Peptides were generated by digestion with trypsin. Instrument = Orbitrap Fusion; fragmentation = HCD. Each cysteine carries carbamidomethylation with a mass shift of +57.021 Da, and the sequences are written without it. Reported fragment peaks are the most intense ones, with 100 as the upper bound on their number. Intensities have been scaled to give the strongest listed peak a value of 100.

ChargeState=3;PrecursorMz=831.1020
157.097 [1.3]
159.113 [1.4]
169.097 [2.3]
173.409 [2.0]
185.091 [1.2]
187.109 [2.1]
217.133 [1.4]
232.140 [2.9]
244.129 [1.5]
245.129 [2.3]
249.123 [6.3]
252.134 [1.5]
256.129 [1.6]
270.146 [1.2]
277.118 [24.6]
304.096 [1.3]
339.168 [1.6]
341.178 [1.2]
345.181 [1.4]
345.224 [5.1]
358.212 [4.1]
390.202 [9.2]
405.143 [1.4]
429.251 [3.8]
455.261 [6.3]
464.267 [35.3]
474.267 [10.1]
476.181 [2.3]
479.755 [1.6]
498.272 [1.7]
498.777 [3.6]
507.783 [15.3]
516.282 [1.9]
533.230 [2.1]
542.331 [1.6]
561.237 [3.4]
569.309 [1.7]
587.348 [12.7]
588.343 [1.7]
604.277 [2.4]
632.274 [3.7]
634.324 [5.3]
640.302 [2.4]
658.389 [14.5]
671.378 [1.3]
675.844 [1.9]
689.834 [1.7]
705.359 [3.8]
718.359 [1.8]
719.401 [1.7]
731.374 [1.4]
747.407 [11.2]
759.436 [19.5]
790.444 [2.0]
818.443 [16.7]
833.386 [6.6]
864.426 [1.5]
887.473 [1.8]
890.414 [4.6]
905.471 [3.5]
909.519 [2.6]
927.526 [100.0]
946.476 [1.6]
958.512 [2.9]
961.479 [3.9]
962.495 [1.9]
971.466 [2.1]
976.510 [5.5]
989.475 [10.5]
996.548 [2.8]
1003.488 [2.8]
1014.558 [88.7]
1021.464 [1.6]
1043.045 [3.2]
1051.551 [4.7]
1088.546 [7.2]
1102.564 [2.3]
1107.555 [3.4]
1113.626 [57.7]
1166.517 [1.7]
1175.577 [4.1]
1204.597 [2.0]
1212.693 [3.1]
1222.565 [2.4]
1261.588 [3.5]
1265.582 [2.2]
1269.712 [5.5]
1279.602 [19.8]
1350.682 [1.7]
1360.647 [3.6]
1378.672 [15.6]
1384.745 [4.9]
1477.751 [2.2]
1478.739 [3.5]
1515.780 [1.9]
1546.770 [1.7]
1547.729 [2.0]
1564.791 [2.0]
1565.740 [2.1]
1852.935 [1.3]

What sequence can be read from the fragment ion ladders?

Precursor neutral mass is 2490.284 Da (m/z 831.1020, charge state 3+).

y ions: C-terminus first, starting mass water plus a proton (19.018):
y2 232.140: +213.122 = a gap, perhaps G + R, or N + V
y3 345.224: +113.084 = L/I
y4 474.267: +129.043 = E
y5 587.348: +113.081 = L/I
y6 658.389: +71.041 = A
y7 759.436: +101.047 = T
y9 927.526: +168.090 = a gap, perhaps A + P
y10 1014.558: +87.032 = S
y11 1113.626: +99.068 = V
y12 1212.693: +99.067 = V
y13 1269.712: +57.019 = G
y14 1384.745: +115.033 = D
y15 1515.780: +131.035 = M
Interval from the last y ion to the full peptide (MH+): 975.51 = a gap of unknown composition

The b-ion series, read from the N-terminus, with a start of 1.007 (one proton):
b2 277.118: +276.111 = a gap, perhaps E + F
b3 390.202: +113.084 = L/I
b5 634.324: +244.122 = a gap, perhaps F + P, or L/I + M
b6 747.407: +113.083 = L/I
b7 818.443: +71.036 = A
b8 905.471: +87.028 = S
b9 976.510: +71.039 = A
b10 1107.555: +131.045 = M
b12 1279.602: +172.047 = a gap, perhaps D + G
b13 1378.672: +99.070 = V
b14 1477.751: +99.079 = V

What the steps support is (276.111 Da)L(244.122 Da)LASAMDGVVS(168.090 Da)TALEL(213.122 Da); they leave the rest open. Each L may be isoleucine.

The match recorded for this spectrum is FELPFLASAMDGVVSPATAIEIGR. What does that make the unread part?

FE accounts for the 276.111 gap (calc. 276.111).
PF accounts for the 244.122 gap (calc. 244.121).
PA accounts for the 168.090 gap (calc. 168.090).
GR accounts for the 213.122 gap (calc. 213.123).
Total: 2490.283 Da calculated, 2490.284 Da from the precursor.

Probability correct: 0.99
Peak annotations:
232.140: y2
345.224: y3
474.267: y4
587.348: y5
658.389: y6
759.436: y7
927.526: y9
464.267: y9++
1014.558: y10
507.783: y10++
1113.626: y11
1212.693: y12
1269.712: y13
1384.745: y14
1515.780: y15
1051.551: y21++
277.118: b2
390.202: b3
634.324: b5
747.407: b6
818.443: b7
905.471: b8
976.510: b9
1107.555: b10
1279.602: b12
1378.672: b13
1477.751: b14
909.519: y9-H2O
455.261: y9-H2O++
996.548: y10-H2O
498.777: y10-H2O++
1043.045: y21-NH3++
887.473: b8-H2O
1261.588: b12-H2O
1546.770: b15-H2O
249.123: a2
790.444: a7
1350.682: a13
157.097: GV internal
159.113: VS-CO internal
169.097: PA internal
185.091: SP internal
187.109: VS internal
217.133: PF-CO internal
244.129: ATA internal
245.129: PF internal
252.134: PAT-H2O internal
256.129: SPA internal
270.146: PAT internal
304.096: MDG internal
358.212: LPF internal
405.143: SAMD internal
429.251: PFLA internal
516.282: PFLAS internal